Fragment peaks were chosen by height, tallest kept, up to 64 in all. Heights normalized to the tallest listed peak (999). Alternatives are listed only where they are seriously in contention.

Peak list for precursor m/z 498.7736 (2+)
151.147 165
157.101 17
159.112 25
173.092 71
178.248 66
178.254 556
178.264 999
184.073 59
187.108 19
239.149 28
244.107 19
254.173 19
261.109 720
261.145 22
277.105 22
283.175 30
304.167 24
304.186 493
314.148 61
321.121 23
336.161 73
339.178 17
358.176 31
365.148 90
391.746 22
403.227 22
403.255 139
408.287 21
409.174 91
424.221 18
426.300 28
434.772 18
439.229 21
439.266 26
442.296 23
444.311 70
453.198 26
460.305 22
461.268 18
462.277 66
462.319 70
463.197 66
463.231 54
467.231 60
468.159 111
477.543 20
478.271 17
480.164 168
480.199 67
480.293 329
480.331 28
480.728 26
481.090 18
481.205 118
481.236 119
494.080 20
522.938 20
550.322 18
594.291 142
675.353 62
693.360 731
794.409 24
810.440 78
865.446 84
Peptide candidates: {"SVPYFVTAL": 0.99}
Molecular formula: C49H73N9O13
Precursor mass error: -0.1 ppm
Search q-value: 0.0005
Protein: Transmembrane 6 superfamily member 1 (TM6SF1, Q9BZW5)
Position in protein: 275-283
Taxon: Homo sapiens
Order not fixed by the main ion series: S1-V2, P3-Y4
Fragment assignments: 159.112 -> a2+; 187.108 -> b2+; 304.186 -> y3+; 403.255 -> y4+; 550.322 -> y5+; 594.291 -> b5+; 675.353 -> b6-H2O+; 693.360 -> b6+; 794.409 -> b7+; 810.440 -> y7+; 865.446 -> b8+

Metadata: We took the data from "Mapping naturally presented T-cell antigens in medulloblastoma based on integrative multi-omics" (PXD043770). Source species: Homo sapiens. Recorded for this sample: material: brain tumor tissue; clinical group: medulloblastoma; extract: HLA class I immunoprecipitation (W6/32). Undigested sample; no protease applied. These are CID spectra acquired on Orbitrap Fusion Lumos.